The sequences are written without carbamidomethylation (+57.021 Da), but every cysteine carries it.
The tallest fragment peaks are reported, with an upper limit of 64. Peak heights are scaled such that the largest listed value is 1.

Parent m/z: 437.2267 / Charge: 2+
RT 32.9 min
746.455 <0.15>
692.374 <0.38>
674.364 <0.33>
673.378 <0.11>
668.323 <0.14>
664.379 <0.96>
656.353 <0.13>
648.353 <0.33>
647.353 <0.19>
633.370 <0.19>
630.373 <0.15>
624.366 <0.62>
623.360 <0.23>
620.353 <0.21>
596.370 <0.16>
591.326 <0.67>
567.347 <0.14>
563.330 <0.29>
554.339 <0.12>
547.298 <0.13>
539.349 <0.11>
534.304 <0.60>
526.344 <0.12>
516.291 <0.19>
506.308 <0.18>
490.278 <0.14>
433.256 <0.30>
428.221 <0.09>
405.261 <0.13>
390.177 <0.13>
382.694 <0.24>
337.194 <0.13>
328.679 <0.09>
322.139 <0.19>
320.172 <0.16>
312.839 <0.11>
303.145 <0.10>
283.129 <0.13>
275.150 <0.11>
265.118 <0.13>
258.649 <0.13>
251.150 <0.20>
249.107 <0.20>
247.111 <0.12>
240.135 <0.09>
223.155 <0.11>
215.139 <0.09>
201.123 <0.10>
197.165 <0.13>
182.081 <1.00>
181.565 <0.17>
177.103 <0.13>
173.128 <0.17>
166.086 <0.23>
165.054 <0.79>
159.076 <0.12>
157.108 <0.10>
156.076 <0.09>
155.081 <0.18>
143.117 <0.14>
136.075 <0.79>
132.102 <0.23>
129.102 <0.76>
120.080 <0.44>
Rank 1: RYLTGTY
Assignment confidence: confident, 99%
PTMs: none
Molecular formula: C40H60N10O12
Calculated mass: 872.4392 Da
Precursor mass error: -0.4 ppm
Matched intensity: 43%
Bonds covered: 5 of 6
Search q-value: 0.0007
Order not shown by the fragments: R1-Y2
Fragment matches:
  136.075 Imm-Y
  182.081 y1
  258.649 b4-H2O++
  265.118 y2-H2O
  283.129 y2
  303.145 b2-NH3
  320.172 b2
  322.139 y3-H2O
  405.261 a3
  428.221 prec-H2O++
  433.256 b3
  506.308 a4
  516.291 b4-H2O
  534.304 b4
  563.330 a5
  591.326 b5
  664.379 a6
  674.364 b6-H2O
  692.374 b6

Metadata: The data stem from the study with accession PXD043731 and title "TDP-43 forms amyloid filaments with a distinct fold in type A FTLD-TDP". The sample comes from Homo sapiens. Proteins were subjected to digestion with chymotrypsin. Mass spectrometer Orbitrap Eclipse, fragmentation HCD.